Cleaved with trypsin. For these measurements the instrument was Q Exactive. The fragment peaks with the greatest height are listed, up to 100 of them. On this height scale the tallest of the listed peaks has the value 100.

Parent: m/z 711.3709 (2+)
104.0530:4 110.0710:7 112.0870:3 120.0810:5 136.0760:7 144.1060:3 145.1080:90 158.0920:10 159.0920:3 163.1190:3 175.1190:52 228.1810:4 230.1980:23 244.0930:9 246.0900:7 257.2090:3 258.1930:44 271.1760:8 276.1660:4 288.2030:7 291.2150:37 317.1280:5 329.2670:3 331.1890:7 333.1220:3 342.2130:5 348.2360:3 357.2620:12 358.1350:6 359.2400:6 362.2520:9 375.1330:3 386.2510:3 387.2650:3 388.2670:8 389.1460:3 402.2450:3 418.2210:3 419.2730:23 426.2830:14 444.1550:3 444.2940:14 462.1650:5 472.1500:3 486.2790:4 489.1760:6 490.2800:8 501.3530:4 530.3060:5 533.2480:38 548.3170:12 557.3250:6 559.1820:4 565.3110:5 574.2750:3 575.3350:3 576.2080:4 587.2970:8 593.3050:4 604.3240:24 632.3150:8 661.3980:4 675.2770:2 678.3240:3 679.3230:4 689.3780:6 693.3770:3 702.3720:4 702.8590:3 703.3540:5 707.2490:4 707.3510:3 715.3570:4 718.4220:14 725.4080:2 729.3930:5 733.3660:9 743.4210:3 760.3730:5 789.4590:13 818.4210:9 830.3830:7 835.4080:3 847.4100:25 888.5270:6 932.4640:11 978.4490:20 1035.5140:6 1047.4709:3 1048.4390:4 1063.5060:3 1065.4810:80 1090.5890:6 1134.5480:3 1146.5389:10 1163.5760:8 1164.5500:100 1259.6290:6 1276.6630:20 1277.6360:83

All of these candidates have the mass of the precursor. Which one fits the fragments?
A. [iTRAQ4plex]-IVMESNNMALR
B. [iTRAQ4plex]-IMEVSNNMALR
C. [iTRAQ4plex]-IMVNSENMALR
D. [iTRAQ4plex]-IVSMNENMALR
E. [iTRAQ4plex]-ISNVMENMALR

Candidate D, [iTRAQ4plex]-IVSMNENMALR. How many b and y ions does each candidate match? 14 for A, 11 for B, 13 for C, 20 for D and 13 for E.

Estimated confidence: 99%
Peak identities: immonium M at 104.0530, immonium R-NH3 at 112.0870, whole tag at 145.1080, y1-NH3+ at 158.0920, y1+ at 175.1190, a1+ at 230.1980, NE internal at 244.0930, MN internal at 246.0900, b1+ at 258.1930, y2-NH3+ at 271.1760, y2+ at 288.2030, NMA internal at 317.1280, a2+ at 329.2670, SMN internal at 333.1220, y3-NH3+ at 342.2130, b2+ at 357.2620, NEN internal at 358.1350, y3+ at 359.2400, MNE internal at 375.1330, b3-H2O+ at 426.2830, b3+ at 444.2940, SMNE internal at 462.1650, MNEN internal at 489.1760, y4+ at 490.2800, y9++ at 533.2480, b4-H2O+ at 557.3250, b4+ at 575.3350, y5-NH3+ at 587.2970, y5+ at 604.3240, b5+ at 689.3780, prec-H2O++ at 702.3720, prec-NH3++ at 702.8590, y6-H2O+ at 715.3570, y6+ at 733.3660, b6+ at 818.4210, y7-NH3+ at 830.3830, y7+ at 847.4100, b7+ at 932.4640, y8+ at 978.4490, a8+ at 1035.5140, y9-H2O+ at 1047.4709, b8+ at 1063.5060, y9+ at 1065.4810, b9+ at 1134.5480, y10-H2O+ at 1146.5389, y10+ at 1164.5500